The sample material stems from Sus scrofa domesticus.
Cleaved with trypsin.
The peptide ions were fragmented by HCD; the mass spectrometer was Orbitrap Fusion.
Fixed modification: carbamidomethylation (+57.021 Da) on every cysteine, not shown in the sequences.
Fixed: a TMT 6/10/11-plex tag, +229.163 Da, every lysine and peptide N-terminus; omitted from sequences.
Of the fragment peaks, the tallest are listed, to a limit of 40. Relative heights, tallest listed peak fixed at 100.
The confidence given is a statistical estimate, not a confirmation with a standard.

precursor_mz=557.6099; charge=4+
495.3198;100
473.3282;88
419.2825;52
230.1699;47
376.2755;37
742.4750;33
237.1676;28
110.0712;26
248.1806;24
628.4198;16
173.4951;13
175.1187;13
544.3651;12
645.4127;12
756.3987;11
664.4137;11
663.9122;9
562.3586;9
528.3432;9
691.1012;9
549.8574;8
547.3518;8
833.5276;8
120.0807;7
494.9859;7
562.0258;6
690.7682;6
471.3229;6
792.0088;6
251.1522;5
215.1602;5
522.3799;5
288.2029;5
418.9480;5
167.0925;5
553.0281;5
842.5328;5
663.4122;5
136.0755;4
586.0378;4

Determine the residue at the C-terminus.
Lysine [K].

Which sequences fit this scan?
VKKPDIDVTAPK
How sure: firm

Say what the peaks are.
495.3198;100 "b_7+++"
473.3282;88 "y_2"
419.2825;52 "b_5+++"
230.1699;47 "whole tag"
376.2755;37 "y_1"
742.4750;33 "b_7++"
237.1676;28 "y_2++"
110.0712;26 "?"
248.1806;24 "?"
628.4198;16 "b_5++"
173.4951;13 "?"
175.1187;13 "?"
544.3651;12 "y_3"
645.4127;12 "y_4"
756.3987;11 "?"
664.4137;11 "?"
663.9122;9 "?"
562.3586;9 "b_9+++ isotope"
528.3432;9 "b_8+++"
691.1012;9 "?"
549.8574;8 "?"
547.3518;8 "?"
833.5276;8 "b_9-H2O++"
120.0807;7 "?"
494.9859;7 "?"
562.0258;6 "b_9+++"
690.7682;6 "?"
471.3229;6 "?"
792.0088;6 "b_8++"
251.1522;5 "?"
215.1602;5 "?"
522.3799;5 "b_3++"
288.2029;5 "?"
418.9480;5 "?"
167.0925;5 "?"
553.0281;5 "?"
842.5328;5 "b_9++"
663.4122;5 "?"
136.0755;4 "?"
586.0378;4 "?"

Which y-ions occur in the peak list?
y1, y2, y3 and y4.

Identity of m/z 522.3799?
You are looking at b_3++ at m/z 522.3799, which corresponds to the first 3 residues (VKK), charge 2+.

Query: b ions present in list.
b3, b5, b7, b8 and b9.

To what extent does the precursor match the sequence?
Error -0.8 ppm vs. calculated m/z 557.6103.